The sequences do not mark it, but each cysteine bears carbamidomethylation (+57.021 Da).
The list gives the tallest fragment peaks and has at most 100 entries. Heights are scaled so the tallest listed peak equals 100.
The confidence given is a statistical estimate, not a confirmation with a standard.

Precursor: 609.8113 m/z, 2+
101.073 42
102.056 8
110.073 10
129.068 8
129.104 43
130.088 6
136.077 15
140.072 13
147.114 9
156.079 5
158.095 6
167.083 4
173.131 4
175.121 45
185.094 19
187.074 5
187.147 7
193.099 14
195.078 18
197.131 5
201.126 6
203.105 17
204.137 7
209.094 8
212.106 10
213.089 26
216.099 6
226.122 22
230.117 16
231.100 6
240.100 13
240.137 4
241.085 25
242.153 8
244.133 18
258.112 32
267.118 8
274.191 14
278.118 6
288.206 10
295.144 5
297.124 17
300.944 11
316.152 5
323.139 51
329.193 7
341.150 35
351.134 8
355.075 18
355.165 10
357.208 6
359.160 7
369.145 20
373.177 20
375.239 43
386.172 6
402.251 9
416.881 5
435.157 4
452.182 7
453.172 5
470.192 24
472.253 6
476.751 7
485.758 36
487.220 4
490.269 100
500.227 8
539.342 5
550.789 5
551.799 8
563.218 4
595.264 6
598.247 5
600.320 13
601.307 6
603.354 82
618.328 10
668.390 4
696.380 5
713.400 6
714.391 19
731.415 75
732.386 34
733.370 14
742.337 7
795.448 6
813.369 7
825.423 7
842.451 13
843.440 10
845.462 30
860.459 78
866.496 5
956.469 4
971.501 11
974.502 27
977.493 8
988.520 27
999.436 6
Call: ETQEQIDTVR - 99%
Formula: C49H83N15O21; Theoretical neutral mass: 1217.5888 Da; Precursor mass error: +15.8 ppm; Share of listed intensity explained: 54%; From protein: CAP-Gly protein (RAK27_13375, A0AAW9K871); Location: 274-283; Residues whose order the peaks leave open: E1-T2
Fragment matches: 490.269 y4, 603.354 y5, 860.459 y7, 731.415 y6, 175.121 y1, 375.239 y3, 101.073 Imm-Q, 485.758 y8-H2O++, 341.150 b3-H2O, 258.112 internal-QE, 988.520 y8, 213.089 b2-H2O, 470.192 b4-H2O, 714.391 y6-NH3, 203.105 a2, 230.117 internal-TQ, 274.191 y2, 842.451 y7-H2O, 240.100 internal-QE-H2O, 971.501 y8-NH3, 212.106 internal-TQ-H2O, 843.440 y7-NH3, 102.056 a1, 242.153 internal-QI, 359.160 b3, 231.100 b2, 713.400 y6-H2O, 472.253 y4-H2O, 201.126 internal-TV, 386.172 internal-QEQ, 158.095 y1-NH3, 357.208 y6-H2O++, 316.152 internal-DTV, 487.220 internal-TQEQ, 173.131 internal-TV-CO
Further peaks fit a co-eluting peptide: DKEINTDNLR, 2+, precursor 609.32. Ions: 244.133 b2, 288.206 y2, 373.177 b3, 402.251 y3, 618.328 y5, 845.462 y7, 974.502 y8

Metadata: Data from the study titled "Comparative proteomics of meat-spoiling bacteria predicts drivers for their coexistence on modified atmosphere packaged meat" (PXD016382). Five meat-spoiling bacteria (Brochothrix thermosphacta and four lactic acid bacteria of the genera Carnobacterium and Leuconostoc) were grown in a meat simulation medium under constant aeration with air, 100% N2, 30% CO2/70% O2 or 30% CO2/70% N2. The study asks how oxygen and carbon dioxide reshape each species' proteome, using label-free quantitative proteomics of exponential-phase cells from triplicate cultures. Proteins were proteolysed with trypsin. Instrument = Q Exactive HF-X; fragmentation = HCD.